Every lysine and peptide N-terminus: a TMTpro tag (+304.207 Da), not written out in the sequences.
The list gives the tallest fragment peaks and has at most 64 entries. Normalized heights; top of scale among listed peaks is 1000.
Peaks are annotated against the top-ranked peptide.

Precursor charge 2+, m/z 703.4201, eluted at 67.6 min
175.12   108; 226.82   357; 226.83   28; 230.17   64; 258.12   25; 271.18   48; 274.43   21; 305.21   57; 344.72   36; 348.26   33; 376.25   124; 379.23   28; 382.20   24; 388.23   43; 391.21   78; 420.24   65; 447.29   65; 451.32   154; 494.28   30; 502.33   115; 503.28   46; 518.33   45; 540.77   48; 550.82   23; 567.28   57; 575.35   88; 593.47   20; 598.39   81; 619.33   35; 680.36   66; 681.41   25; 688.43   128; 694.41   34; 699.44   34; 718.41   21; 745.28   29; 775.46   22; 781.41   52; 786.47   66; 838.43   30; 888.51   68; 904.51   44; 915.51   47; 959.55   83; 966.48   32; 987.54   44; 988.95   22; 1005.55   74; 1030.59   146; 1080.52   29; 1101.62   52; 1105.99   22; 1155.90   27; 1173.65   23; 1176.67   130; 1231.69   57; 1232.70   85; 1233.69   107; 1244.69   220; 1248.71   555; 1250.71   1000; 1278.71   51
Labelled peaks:
y10	1030.59
b5	688.43
b1	376.25
y4	502.33
y1	175.12
b4	575.35
y9	959.55
b8	1005.55
y8	888.51
b2	447.29
cleaved tag	305.21
y2-NH3	271.18
b3	518.33
b7	904.51
b8-H2O	987.54
precursor-H2O(2+)	694.41
a1	348.26
b6	775.46
y6	718.41
Proposed peptide: AAAGISETLLR 99%
Modified residues: only the fixed ones
Chemical formula: C55[13C]7H109N15[15N]2O19
Calculated monoisotopic mass: 1404.8261 Da
Precursor error: -0.3 ppm
Share of listed intensity explained: 25%
Bond coverage: 9 of 10
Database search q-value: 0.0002
Neutral mass: 1404.826 Da
Order taken from the database: none

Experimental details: Proteins were cut into peptides with trypsin. Run on Orbitrap Fusion Lumos.